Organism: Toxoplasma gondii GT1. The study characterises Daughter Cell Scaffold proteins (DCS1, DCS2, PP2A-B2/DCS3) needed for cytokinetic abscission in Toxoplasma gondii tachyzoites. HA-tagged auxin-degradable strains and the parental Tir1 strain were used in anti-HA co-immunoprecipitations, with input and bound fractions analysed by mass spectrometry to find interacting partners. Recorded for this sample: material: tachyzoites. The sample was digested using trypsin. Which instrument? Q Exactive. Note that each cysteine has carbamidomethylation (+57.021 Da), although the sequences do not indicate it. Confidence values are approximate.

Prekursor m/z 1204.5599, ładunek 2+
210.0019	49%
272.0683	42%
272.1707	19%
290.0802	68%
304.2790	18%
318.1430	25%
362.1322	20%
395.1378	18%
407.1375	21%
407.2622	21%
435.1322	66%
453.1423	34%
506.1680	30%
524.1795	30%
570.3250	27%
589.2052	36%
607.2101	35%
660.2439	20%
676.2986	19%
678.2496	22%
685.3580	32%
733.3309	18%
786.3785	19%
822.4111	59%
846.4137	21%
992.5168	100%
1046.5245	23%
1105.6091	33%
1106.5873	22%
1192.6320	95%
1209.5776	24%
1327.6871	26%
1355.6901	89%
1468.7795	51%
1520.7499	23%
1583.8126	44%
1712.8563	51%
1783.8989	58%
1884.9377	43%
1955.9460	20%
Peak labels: 407.2622 y3 +FLK | 570.3250 y4 +Y | 685.3580 y5 +D | 822.4111 y6 +H | 992.5168 y8 +GL | 1105.6091 y9 +L | 1192.6320 y10 +S | 1355.6901 y11 +Y | 1468.7795 y12 +L | 1583.8126 y13 +D | 1712.8563 y14 +E | 1783.8989 y15 +A | 1884.9377 y16 +T | 1955.9460 y17 +A | 290.0802 b2 +EC | 453.1423 b3 +Y | 524.1795 b4 +A | 272.0683 b2-H2O | 435.1322 b3-H2O | 506.1680 b4-H2O | 607.2101 b5-H2O | 678.2496 b6-H2O | 395.1378 int(CYA)
Proposed sequence: ECYATAEDLYSLGLHDYFLK [0.99]
Elemental formula: C110H158N24O35S
Matched intensity: 73%
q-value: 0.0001
From protein: Putative eukaryotic initiation factor-3 subunit 10 (TGGT1_201680, S7WB14)
Position in protein: 258-277
Neutral mass: 2407.105 Da
Order not shown by the fragments: E1-C2, G13-L14, F18-K20